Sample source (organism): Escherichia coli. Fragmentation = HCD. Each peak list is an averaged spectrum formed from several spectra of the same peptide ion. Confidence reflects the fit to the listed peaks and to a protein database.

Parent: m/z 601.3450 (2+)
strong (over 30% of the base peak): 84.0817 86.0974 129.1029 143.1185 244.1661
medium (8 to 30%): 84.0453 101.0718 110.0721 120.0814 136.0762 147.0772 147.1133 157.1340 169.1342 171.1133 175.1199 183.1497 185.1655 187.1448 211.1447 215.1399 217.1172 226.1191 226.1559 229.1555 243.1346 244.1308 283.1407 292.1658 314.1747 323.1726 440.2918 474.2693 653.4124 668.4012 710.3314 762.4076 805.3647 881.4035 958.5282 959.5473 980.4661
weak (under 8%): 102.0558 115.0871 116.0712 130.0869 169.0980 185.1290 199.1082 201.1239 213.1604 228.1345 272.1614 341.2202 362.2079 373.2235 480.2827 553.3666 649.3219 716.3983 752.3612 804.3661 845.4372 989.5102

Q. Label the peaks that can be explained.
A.
mz,ion
147.1133,y1 +K
244.1661,y2 +P
440.2918,y4 +PV
668.4012,y6 +DI
480.2827,y8++ +YK
243.1346,b2 +LE
649.3219,b5 +YKD
762.4076,b6 +I
958.5282,b8 +PV
129.1029,y1-H2O
130.0869,y1-NH3
226.1559,y2-H2O
215.1399,a2
84.0453,imm. E-H2O
84.0817,imm. K-NH3
86.0974,imm. L/I
102.0558,imm. E
136.0762,imm. Y
959.5473,b8 isotope

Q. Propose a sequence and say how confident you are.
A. LEYKDIPVPK
Match confidence: almost certain, 99%